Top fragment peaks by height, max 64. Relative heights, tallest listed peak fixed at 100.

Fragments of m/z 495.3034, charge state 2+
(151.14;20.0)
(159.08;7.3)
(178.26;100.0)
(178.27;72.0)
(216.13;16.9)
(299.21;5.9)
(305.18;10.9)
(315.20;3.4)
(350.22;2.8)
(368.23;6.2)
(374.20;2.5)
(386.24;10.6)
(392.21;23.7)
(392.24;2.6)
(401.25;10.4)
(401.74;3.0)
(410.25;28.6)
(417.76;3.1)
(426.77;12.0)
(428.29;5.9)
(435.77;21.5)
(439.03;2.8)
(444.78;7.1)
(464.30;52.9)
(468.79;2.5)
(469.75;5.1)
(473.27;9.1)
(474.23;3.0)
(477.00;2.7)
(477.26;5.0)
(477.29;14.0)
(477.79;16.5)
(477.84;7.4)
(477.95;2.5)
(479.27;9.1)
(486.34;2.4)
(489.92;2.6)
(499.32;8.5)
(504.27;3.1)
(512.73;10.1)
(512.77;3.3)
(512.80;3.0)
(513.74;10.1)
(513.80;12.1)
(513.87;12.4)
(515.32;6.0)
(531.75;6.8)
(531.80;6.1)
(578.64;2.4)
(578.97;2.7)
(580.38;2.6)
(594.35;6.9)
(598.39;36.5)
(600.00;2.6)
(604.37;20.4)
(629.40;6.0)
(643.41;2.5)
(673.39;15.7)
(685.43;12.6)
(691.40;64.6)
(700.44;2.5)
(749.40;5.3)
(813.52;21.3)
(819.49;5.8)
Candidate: GLKSLVSKGT (low) or GIKSLVSKGT (low)
Leucine and isoleucine cannot be told apart here.
Measured neutral mass: 988.592 Da
Marked peaks (top candidate): 305.18 -> y3; 392.21 -> y4; 604.37 -> y6; 691.40 -> y7; 819.49 -> y8; 410.25 -> y8^2; 299.21 -> b3; 386.24 -> b4; 499.32 -> b5; 598.39 -> b6; 685.43 -> b7; 813.52 -> b8; 435.77 -> b9^2; 159.08 -> y2-H2O; 374.20 -> y4-H2O; 473.27 -> y5-H2O; 673.39 -> y7-H2O; 401.25 -> y8-H2O^2; 368.23 -> b4-H2O; 580.38 -> b6-H2O; 426.77 -> b9-H2O^2; 216.13 -> internal KS; 315.20 -> internal VSK; 428.29 -> internal KSLV

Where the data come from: The material is from Homo sapiens. Immunopeptidomics atlas of medulloblastoma: HLA class I and class II peptides were immunoprecipitated from tumors of patients and sequenced by LC-MS/MS to find tumor-associated antigens, compared against a benign immunopeptidome database and integrated with transcriptomic and epigenetic data. Each tumor gives HLA class I and, for some, class II eluates, often with repeated injections. The sample: material: brain tumor tissue; clinical group: medulloblastoma; extract: HLA class I immunoprecipitation (W6/32). Digestion enzyme: none used. Mass spectrometer Orbitrap Fusion Lumos, fragmentation CID.